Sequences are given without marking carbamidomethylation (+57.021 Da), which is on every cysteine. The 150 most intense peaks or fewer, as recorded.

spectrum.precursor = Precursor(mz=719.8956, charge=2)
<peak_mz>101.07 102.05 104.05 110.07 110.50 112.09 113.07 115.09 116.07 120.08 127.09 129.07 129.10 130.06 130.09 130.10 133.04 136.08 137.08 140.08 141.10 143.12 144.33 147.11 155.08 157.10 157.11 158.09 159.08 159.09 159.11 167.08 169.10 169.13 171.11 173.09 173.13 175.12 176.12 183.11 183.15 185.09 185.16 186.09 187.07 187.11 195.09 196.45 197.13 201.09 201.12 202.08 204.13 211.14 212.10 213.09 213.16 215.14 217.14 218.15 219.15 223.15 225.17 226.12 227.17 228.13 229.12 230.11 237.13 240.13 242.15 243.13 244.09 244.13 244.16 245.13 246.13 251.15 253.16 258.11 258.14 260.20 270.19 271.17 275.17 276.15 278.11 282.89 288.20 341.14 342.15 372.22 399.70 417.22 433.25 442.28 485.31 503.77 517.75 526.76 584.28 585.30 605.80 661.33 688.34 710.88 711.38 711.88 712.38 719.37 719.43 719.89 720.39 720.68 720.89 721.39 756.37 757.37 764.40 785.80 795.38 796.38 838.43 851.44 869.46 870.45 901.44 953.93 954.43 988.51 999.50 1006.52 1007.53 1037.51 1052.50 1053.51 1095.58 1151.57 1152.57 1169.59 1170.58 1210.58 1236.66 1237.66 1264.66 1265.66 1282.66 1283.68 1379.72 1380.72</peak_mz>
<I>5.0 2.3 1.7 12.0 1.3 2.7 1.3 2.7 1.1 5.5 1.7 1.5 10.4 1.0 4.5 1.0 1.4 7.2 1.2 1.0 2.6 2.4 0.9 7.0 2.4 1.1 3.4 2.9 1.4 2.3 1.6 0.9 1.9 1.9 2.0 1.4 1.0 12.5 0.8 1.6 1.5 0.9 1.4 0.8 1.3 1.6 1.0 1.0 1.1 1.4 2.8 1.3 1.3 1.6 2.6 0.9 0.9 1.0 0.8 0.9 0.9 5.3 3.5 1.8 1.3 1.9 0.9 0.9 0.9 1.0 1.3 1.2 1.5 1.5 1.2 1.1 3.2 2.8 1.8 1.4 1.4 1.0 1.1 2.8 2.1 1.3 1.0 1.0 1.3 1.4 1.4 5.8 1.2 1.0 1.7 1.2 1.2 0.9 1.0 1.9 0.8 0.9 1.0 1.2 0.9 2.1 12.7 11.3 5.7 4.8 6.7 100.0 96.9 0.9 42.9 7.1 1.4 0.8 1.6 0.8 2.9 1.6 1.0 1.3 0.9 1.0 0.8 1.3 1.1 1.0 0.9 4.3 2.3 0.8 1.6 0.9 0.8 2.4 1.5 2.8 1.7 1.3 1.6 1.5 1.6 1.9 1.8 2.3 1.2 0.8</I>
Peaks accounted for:
ion	m/z
y1	175.12
y2	288.20
y7	838.43
y9	1006.52
y9++	503.77
y10	1169.59
y10++	585.30
y11	1282.66
b2	270.19
b3	433.25
b6	764.40
b7	851.44
b9	1052.50
b9++	526.76
b10	1151.57
b11	1264.66
y1-H2O	157.11
y1-NH3	158.09
y2-NH3	271.17
y9-H2O	988.51
y11-NH3	1265.66
b2-NH3	253.16
b7-H2O++	417.22
b9-H2O++	517.75
a11	1236.66
parent-H2O++	710.88
parent-NH3++	711.38
parent++	719.89
immonium R-NH3	112.09
immonium Y	136.08
immonium Y 13C	137.08
y1 13C	176.12
parent-NH3++ 13C	711.88
parent-NH3++ 13C2	712.38
parent++ 13C	720.39
parent++ 13C2	720.89
parent++ 13C3	721.39
y9 13C	1007.53
b9 13C	1053.51
b10 13C	1152.57
y10 13C	1170.58
a11 13C	1237.66
Candidates, best first:
  RIYPAYSNSVLR, firm
Formula: C65H103N19O18 | Calculated monoisotopic mass: 1437.7728 Da | Mass error: +2.6 ppm | Explained intensity: 63% | Bonds covered: 9 of 11 | Measured neutral mass: 1437.777 Da

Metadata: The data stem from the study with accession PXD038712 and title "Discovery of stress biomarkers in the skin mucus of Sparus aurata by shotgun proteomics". The sample comes from Sparus aurata. Conditions of this sample: material: skin mucus; treatment: hypoxia. The protease used was trypsin. The instrument was Q Exactive.